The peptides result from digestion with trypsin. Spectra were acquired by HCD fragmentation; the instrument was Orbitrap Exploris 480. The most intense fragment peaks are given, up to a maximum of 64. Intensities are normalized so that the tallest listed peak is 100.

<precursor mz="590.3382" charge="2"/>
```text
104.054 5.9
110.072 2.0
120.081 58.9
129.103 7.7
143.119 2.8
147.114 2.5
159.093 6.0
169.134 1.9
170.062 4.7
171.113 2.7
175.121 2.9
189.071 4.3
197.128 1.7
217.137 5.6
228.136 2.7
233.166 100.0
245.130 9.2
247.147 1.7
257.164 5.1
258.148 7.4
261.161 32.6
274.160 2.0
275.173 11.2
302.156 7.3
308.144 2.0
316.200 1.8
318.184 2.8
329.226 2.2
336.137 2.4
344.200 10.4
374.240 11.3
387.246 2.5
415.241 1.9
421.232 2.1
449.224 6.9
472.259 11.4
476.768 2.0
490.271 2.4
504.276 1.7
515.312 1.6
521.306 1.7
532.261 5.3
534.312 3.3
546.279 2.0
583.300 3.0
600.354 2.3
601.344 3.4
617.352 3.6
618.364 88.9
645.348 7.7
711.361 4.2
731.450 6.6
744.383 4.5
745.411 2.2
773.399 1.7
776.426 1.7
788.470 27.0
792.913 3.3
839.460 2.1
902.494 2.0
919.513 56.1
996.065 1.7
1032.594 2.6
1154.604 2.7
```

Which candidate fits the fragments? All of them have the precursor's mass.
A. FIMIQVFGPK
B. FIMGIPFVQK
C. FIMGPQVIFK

B fits best. A count of matched b and y ions gives 6 for A, 11 for B and 9 for C.

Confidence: 0.99
Ions assigned: 104.054 -> Imm-M, 120.081 -> Imm-F, 129.103 -> y1-H2O, 143.119 -> int GI-CO, 147.114 -> y1, 171.113 -> int GI, 189.071 -> int MG, 228.136 -> int VQ, 233.166 -> a2, 245.130 -> int PF, 247.147 -> int FV, 257.164 -> y2-H2O, 258.148 -> y2-NH3, 261.161 -> b2, 275.173 -> y2, 302.156 -> int IMG, 344.200 -> int PFV, 374.240 -> y3, 415.241 -> int IMGI, 421.232 -> a4, 449.224 -> b4, 472.259 -> int PFVQ, 521.306 -> y4, 618.364 -> y5, 731.450 -> y6, 788.470 -> y7, 919.513 -> y8, 1032.594 -> y9